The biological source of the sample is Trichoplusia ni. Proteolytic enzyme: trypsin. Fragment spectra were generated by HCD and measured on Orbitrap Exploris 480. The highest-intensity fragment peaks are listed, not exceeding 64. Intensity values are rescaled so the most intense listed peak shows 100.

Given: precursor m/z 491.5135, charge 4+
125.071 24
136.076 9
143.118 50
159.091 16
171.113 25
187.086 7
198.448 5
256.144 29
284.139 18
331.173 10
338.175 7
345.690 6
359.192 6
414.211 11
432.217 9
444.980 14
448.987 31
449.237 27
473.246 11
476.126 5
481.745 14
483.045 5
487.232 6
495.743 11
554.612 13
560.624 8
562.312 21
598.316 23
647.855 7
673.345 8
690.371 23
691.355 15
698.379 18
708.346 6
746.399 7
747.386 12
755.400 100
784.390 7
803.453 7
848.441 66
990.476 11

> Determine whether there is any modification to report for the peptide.
None.

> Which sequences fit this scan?
VAPWNTTRAYIQAMRGK (confidence 0.99)

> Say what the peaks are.
y13++	755.400
y14++	848.441
a2	143.118
y15++++	448.987
PW-CO internal	256.144
y15++++ isotope	449.237
b2	171.113
y6	690.371
y15+++	598.316
y5	562.312
PW internal	284.139
y12++	698.379
imm. W	159.091
NTTR internal	473.246
imm. Y	136.076
y6-NH3	673.345
y13-H2O++	746.399
y11++	647.855
y7	803.453
y6++	345.690